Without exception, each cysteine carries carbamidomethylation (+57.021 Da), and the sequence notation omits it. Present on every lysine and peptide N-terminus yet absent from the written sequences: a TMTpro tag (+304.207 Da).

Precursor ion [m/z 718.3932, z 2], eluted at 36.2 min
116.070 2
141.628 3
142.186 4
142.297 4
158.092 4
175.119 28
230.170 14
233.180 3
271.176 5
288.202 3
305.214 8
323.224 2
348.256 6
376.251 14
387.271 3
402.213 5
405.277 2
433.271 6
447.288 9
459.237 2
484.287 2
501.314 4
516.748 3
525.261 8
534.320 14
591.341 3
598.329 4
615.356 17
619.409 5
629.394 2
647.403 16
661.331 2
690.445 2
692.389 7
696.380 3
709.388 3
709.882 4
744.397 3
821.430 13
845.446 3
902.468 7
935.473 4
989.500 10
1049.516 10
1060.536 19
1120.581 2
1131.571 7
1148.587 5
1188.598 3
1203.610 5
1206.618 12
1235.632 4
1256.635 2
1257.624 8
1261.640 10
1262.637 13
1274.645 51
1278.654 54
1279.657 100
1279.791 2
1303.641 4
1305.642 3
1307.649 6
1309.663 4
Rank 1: AASGTQ[Deamidated]NNVLR
Confidence: 99%
Calculated mass: 1434.7751 Da; Intensity explained: 36%; Bonds covered: 10 of 10; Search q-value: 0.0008; Source protein: Complement component C7 (C7, P10643); Protein positions: 362-372; Organism: Homo sapiens; Residues whose order the peaks leave open: none
Annotated peaks: y(1)+ at 175.119, y(2)+ at 288.202, y(3)+ at 387.271, y(4)+ at 501.314, y(5)+ at 615.356, y(6)+ at 744.397, y(7)+ at 845.446, y(8)+ at 902.468, y(9)+ at 989.500, y(10)+ at 1060.536, b(1)+ at 376.251, b(2)+ at 447.288, b(3)+ at 534.320, b(4)+ at 591.341, b(5)+ at 692.389, b(6)+ at 821.430, b(7)+ at 935.473, b(8)+ at 1049.516, b(9)+ at 1148.587, y(1)-NH3+ at 158.092, y(2)-NH3+ at 271.176, y(4)-NH3+ at 484.287, y(5)-NH3+ at 598.329, a(1)+ at 348.256, p-H2O++ at 709.388, p-NH3++ at 709.882, cleaved tag at 305.214

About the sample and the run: The biological source of the sample is Homo sapiens. Enzyme: trypsin. MS2 spectra: HCD, acquired on Orbitrap Exploris 480.